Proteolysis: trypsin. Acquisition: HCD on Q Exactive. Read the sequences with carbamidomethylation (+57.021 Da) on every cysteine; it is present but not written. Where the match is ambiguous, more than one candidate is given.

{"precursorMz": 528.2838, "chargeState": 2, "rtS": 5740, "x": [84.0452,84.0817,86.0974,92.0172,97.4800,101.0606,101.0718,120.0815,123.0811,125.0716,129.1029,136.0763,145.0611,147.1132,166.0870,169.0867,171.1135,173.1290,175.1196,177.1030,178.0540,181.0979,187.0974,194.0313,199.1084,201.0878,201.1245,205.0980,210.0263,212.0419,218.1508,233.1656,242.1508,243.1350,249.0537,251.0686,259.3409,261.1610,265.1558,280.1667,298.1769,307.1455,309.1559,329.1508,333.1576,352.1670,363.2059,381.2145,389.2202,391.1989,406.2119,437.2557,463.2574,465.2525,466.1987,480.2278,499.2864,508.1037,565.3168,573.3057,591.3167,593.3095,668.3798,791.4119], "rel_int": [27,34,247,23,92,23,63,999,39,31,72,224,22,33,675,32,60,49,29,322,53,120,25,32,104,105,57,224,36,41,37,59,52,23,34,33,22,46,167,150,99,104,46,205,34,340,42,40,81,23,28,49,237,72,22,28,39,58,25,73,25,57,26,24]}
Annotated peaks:
| m/z | ion |
|---|---|
| 84.0452 | Imm-Q-17 |
| 86.0974 | Imm-L/I |
| 101.0718 | Imm-Q |
| 120.0815 | Imm-F |
| 166.0870 | y1 |
| 171.1135 | int. PT-28 |
| 173.1290 | int. TV-28 |
| 177.1030 | a2 |
| 181.0979 | int. PT-18 |
| 199.1084 | int. PT |
| 201.1245 | int. TV |
| 205.0980 | b2 |
| 233.1656 | int. FI-28 |
| 242.1508 | int. IQ |
| 261.1610 | int. FI |
| 265.1558 | y2 |
| 280.1667 | int. PTV-18 |
| 298.1769 | int. PTV |
| 352.1670 | b3 |
| 389.2202 | int. FIQ |
| 437.2557 | a4 |
| 463.2574 | y4 |
| 465.2525 | b4 |
| 565.3168 | a5 |
| 573.3057 | y5-18 |
| 591.3167 | y5 |
| 593.3095 | b5 |
| 791.4119 | b7 |
Candidate sequences:
1. GFFIQPTVF [99%]
Mods: none | Elemental formula: C54H74N10O12 | Calculated mass: 1054.5488 Da | Precursor mass error: +4.1 ppm | Explained intensity: 72% | Bond coverage: 6 of 8 | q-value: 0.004 | Precursor neutral mass: 1054.553 Da | Cleavage: one end was not made by the enzyme